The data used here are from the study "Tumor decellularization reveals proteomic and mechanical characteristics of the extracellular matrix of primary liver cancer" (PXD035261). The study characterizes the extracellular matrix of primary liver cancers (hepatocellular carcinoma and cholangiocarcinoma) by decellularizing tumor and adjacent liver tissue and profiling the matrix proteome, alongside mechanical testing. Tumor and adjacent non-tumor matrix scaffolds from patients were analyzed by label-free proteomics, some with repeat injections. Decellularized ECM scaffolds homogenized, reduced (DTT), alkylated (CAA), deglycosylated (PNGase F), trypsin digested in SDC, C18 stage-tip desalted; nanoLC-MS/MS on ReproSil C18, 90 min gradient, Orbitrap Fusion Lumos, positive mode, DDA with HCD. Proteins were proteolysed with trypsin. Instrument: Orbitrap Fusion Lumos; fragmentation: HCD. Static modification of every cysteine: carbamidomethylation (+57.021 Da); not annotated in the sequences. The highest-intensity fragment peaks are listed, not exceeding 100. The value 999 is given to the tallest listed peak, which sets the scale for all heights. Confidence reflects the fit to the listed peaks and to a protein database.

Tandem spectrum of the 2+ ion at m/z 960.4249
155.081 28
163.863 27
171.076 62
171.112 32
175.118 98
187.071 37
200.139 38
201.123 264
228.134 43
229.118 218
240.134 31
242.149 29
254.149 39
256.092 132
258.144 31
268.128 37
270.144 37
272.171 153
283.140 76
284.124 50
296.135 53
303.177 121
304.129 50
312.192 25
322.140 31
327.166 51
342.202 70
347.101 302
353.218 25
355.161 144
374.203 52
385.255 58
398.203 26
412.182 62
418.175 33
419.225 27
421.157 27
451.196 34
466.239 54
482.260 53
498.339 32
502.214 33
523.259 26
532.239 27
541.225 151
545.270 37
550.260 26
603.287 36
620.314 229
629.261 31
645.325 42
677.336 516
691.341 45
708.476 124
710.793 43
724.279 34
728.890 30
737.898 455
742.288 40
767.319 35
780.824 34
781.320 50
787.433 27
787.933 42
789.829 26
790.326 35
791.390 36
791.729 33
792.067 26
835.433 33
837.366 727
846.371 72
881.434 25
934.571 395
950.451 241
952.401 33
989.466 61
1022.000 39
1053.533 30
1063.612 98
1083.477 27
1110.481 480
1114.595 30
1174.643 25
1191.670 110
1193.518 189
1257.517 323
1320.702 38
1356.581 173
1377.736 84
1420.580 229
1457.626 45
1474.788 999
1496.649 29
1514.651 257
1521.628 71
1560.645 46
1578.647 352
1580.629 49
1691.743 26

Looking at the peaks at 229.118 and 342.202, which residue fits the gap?
The observed gap, 113.084, agrees with the residue mass of leucine or isoleucine (L/I), 113.084.

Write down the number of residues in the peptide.
16 residues long.

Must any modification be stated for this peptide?
Yes. What should be reported: deamidation on N1 and oxidation on M7.

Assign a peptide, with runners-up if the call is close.
N[Deamidated]LIGTYM[Oxidation]CICGPGYQR
Confidence: 98%

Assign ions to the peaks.
837.37 is y7, 677.34 is y6, 1110.48 is y9, 1578.65 is y13, 1257.52 is y10, 201.12 is a2, 1514.65 is y13-CH4SO, 950.45 is y8, 1420.58 is y11, 620.31 is y5, 229.12 is b2, 1193.52 is y10-CH4SO, 1356.58 is y11-CH4SO, 303.18 is y2, 175.12 is y1, 846.37 is y14++, 1521.63 is y12, 342.20 is b3, 466.24 is y3, 482.26 is b5-H2O, 304.13 is GTY-H2O internal, 781.32 is y13-NH3++, 1560.65 is y13-H2O, 1457.63 is y12-CH4SO, 710.79 is y11++, 645.33 is b6-H2O, 603.29 is y5-NH3, 790.33 is y13++ isotope, 780.82 is y13-H2O++, 171.11 is IG internal, 322.14 is GTY internal, 629.26 is y10++, 155.08 is GP internal, 1083.48 is b9, 421.16 is M[Oxidation]CI internal, 1691.74 is y14, 789.83 is y13++, 523.26 is y4

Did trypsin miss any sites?
No, none.

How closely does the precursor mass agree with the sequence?
Calculation gives m/z 960.4261, hence an error of -1.2 ppm.

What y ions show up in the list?
y1, y2, y3, y4, y5, y6, y7, y8, y9, y10, y11, y12, y13 and y14.